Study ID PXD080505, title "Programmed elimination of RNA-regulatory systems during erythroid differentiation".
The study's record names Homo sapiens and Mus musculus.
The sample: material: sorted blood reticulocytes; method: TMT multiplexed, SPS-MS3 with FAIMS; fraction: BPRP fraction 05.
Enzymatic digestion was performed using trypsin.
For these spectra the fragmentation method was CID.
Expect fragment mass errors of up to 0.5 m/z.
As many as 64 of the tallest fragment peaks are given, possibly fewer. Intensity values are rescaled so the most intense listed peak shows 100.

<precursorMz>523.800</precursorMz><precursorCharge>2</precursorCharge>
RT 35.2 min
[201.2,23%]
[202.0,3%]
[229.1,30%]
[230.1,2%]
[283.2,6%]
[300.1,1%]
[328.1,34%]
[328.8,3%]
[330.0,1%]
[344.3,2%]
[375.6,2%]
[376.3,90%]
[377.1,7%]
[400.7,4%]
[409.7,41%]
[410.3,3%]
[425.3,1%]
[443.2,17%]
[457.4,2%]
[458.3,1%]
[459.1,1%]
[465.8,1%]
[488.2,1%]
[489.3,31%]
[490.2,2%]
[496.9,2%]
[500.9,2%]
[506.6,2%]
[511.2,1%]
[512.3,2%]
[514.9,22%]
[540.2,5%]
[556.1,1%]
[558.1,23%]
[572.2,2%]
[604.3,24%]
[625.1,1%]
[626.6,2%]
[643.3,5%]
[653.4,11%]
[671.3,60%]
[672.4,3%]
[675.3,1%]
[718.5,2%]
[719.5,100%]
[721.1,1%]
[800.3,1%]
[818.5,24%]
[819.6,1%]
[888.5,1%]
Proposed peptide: DLVDDLK(tmt)
Confidence: near certain
Modified residues: a TMT 6/10/11-plex tag on K7 | Molecular formula: C43[13C]4H80N9[15N]O16 | Calculated monoisotopic mass: 1045.5858 Da | Share of listed intensity explained: 91% | Bond coverage: 5 of 6 | From protein: Annexin A5 (Anxa5, P48036) | Position in protein: 62-68 | Protein's organism: Mus musculus | Observed mass: 1045.585 Da | Residues whose order the peaks leave open: D1-L2
Fragment annotation: 719.5 is y4, 376.3 is y1, 671.3 is b6, 409.7 is y5++, 328.1 is b3, 489.3 is y2, 229.1 is b2, 604.3 is y3, 818.5 is y5, 558.1 is b5, 201.2 is a2, 514.9 is precursor-H2O++, 443.2 is b4, 653.4 is b6-H2O, 377.1 is y1 iso1, 643.3 is a6, 540.2 is b5-H2O, 400.7 is y5-H2O++, 672.4 is b6 iso1, 490.2 is y2 iso1, 819.6 is y5 iso1